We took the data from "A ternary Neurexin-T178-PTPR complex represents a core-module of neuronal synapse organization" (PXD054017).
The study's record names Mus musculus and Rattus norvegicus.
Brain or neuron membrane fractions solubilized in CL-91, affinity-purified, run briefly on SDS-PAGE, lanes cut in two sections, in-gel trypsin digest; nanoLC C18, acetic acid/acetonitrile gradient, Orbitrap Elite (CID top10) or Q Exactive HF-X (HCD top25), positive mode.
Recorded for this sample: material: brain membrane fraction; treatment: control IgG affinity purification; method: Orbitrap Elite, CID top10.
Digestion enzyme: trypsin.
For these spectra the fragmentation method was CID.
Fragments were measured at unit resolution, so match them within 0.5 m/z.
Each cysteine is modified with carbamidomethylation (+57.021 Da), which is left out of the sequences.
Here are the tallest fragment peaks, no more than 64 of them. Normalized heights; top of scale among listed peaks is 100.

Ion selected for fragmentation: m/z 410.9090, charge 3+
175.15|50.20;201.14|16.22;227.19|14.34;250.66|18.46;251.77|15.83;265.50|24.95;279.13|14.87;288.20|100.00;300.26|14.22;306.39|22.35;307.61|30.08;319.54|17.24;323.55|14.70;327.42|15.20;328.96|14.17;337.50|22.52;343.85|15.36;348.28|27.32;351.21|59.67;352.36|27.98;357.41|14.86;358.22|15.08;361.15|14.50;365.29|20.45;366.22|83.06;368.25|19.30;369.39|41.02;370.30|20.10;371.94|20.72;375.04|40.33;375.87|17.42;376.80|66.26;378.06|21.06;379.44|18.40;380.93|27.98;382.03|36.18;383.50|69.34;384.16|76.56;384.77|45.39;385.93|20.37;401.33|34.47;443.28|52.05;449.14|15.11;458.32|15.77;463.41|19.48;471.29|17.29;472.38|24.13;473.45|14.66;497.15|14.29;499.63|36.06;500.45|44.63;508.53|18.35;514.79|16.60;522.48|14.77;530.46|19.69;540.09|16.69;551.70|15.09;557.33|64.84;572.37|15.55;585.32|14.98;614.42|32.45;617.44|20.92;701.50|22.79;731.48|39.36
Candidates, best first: {"SKQVSSGGVLLR": "firm"}
Molecular formula: C52H95N17O17; Theoretical neutral mass: 1229.7092 Da; Mass error: -3.3 ppm; Bonds covered: 10 of 11; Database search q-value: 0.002; Precursor neutral mass: 1229.705 Da; Stretches of unproven order: Q3-V4
Assigned peaks: 175.15 -> y1 | 288.20 -> y2 | 401.33 -> y3 | 500.45 -> y4 | 557.33 -> y5 | 614.42 -> y6 | 307.61 -> y6 2+ | 701.50 -> y7 | 351.21 -> y7 2+ | 508.53 -> y10 2+ | 572.37 -> y11 2+ | 382.03 -> y11 3+ | 443.28 -> b4 | 617.44 -> b6 | 731.48 -> b8 | 366.22 -> b8 2+ | 472.38 -> b10 2+